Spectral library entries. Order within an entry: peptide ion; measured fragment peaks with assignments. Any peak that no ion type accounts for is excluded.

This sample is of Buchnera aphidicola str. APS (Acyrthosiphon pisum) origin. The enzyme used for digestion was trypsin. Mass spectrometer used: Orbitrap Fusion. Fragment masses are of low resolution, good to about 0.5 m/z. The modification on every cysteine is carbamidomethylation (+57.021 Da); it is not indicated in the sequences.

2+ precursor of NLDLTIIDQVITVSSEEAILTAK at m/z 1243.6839
```
200.2; 184 "a2 or y2-H2O"
228.2; 708 "b2"
319.1; 161 "y3"
343.1; 303 "b3"
432.3; 268 "y4"
456.2; 389 "b4"
557.4; 387 "b5"
616.5; 272 "y6"
642.4; 187 "a6"
652.4; 715 "b6-H2O"
670.6; 437 "b6"
783.6; 227 "b7"
961.6; 343 "y9"
962.6; 185 "y9 M+1"
1026.6; 307 "b9"
1048.5; 1000 "y10"
1049.6; 309 "y10 M+1"
1125.7; 224 "b10"
1147.8; 328 "y11"
1248.8; 387 "y12"
1361.8; 519 "y13"
1362.9; 345 "y13 M+1"
```
ID confidence: secure, 99%

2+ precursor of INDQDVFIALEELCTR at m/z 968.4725
```
175.0; 296 "y1"
228.1; 179 "b2"
343.2; 428 "b3"
436.2; 234 "y3"
453.2; 257 "b4-H2O"
471.2; 228 "b4"
549.3; 274 "y4"
558.2; 230 "a5"
586.2; 306 "b5"
678.3; 248 "y5"
807.4; 397 "y6"
920.6; 727 "y7"
991.5; 902 "y8"
992.5; 395 "y8 M+1"
1104.7; 625 "y9"
1105.7; 223 "y9 M+1"
1251.7; 1000 "y10"
1252.8; 299 "y10 M+1"
1350.8; 220 "y11"
```
ID confidence: probable, 90%